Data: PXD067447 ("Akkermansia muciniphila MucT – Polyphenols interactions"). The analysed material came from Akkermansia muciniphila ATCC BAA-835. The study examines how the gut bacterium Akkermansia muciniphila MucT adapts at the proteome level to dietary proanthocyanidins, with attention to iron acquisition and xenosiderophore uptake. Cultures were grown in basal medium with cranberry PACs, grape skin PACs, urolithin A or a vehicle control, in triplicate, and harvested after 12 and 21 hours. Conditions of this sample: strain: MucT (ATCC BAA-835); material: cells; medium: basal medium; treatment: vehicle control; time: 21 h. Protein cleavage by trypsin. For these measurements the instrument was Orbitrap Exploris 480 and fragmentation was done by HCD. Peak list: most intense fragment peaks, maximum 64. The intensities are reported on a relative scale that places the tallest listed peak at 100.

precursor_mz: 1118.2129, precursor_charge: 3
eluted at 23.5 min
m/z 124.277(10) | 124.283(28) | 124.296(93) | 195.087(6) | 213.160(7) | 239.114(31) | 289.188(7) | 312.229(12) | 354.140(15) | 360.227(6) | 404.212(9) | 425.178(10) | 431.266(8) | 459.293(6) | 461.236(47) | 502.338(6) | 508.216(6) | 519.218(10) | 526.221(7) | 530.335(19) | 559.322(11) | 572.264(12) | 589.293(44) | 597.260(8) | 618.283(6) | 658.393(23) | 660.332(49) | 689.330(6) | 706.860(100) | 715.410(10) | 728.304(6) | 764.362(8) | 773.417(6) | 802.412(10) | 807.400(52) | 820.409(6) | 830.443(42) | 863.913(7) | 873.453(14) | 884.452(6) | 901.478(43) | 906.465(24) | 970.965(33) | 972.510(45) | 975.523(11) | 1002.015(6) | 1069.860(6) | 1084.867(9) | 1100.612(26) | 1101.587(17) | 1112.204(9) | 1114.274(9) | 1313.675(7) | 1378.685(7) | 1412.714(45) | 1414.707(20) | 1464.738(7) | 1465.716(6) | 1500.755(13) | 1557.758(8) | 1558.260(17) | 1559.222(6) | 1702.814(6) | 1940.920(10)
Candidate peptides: {"THDATAMTAAERGVNISVDPGPADSVSARDAAAK": 0.90}
Elemental formula: C137H226N44O52S
Theoretical neutral mass: 3351.6113 Da
Mass error: +1.6 ppm
Backbone bonds with an ion: 12 of 33
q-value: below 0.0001
Organism: Akkermansia muciniphila
Observed mass: 3351.617 Da
Peak assignments: y15²⁺ 706.860; y15 1412.714; b19²⁺ 970.965; b2 239.114; y32²⁺+i 1558.260; b3 354.140; y10 975.523; b4 425.178; b19 1940.920; parent-H2O³⁺ 1112.204; b6 597.260; y32²⁺ 1557.758; b17²⁺ 863.913; y28²⁺ 1378.685; y3 289.188; y30²⁺ 1464.738; b5 526.221; y4 360.227; b32-H2O²⁺ 1559.222; b16²⁺ 820.409; b5-H2O 508.216; b7 728.304